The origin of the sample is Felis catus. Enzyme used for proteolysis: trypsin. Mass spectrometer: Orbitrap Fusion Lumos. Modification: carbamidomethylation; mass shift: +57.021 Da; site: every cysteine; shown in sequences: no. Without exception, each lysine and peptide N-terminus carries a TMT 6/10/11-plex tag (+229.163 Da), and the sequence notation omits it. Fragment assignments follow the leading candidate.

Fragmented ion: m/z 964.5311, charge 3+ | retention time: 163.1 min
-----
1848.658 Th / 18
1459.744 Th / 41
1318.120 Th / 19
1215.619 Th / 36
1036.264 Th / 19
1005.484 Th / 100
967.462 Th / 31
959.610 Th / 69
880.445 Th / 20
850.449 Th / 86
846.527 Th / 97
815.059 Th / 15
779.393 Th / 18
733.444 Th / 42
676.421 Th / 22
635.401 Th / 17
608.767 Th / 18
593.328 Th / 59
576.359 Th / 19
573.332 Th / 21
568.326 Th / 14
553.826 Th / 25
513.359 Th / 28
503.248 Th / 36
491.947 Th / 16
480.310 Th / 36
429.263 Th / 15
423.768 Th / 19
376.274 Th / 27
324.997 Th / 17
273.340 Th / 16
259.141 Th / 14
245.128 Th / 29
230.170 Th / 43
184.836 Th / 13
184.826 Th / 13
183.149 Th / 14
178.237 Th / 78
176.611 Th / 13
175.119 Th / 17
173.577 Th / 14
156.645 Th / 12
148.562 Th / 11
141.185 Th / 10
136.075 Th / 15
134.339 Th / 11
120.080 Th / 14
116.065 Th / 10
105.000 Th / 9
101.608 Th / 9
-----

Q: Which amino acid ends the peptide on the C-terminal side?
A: K, lysine.

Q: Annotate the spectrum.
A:
| m/z | ion |
|---|---|
| 376.274 | y1 |
| 593.328 | y3 |
| 779.393 | y5 |
| 1005.484 | y7 |
| 503.248 | y7(2+) |
| 1215.619 | y9 |
| 1459.744 | y11 |
| 513.359 | b3 |
| 676.421 | b4 |
| 733.444 | b5 |
| 846.527 | b6 |
| 959.610 | b7 |
| 245.128 | int(PF) |
| 120.080 | imm(F) |
| 136.075 | imm(Y) |
| 230.170 | intact tag |

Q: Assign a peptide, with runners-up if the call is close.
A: ALVYGILM[Oxidation]GVAVPFPIPEADGCK
Reliability: 0.99

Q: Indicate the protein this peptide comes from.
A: NPC intracellular cholesterol transporter 2 (NPC2, M3X1L5), residues 72 to 94.

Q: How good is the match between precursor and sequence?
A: Calculation gives m/z 964.5320, hence an error of -1.0 ppm.

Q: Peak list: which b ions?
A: b3, b4, b5, b6 and b7.

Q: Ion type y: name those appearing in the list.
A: y1, y3, y5, y7, y9 and y11.